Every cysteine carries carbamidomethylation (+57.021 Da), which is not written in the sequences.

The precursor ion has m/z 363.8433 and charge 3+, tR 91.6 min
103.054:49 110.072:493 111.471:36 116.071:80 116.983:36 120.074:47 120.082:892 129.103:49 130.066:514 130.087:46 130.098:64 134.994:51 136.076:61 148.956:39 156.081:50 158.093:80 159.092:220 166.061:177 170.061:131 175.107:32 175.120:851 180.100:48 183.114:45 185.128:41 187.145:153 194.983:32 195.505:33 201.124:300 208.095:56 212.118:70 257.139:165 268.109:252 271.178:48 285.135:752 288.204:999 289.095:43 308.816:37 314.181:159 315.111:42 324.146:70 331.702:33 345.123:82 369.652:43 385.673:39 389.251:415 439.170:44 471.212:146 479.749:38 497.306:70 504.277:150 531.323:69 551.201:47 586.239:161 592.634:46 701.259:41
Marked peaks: y_1 +R (175.120); y_2 +I (288.204); y_3 +T (389.251); y_4 +D (504.277); b_2 +FH (285.135); b_3 +W (471.212); b_4 +D (586.239); b_5 +D (701.259); y_1-NH3 (158.093); y_2-NH3 (271.178); a_2 (257.139); int HW (324.146); int HWD (439.170); H immonium (110.072); F immonium (120.082); W immonium (159.092)
Best hit: FHWDDTIR (prob. 99%)
Modified residues: none
Molecular formula: C50H68N14O14
Intensity explained: 63%
Bond coverage: 6 of 7
Source protein: Ubinuclein-2 (UBN2, Q6ZU65)
Location: 603-610
Residues the ladder does not order: F1-H2

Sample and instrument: Source organism: Homo sapiens. The sample: material: cultured cells; method: SILAC triplex (light, medium, heavy), Q Exactive HCD DDA; mixed cell types: embryonic stem cells, embryonic stem cell-derived MSC, bone marrow-derived MSC; extract: chromatin-bound protein fraction; fraction: 4. Digest: trypsin. Acquired with HCD fragmentation.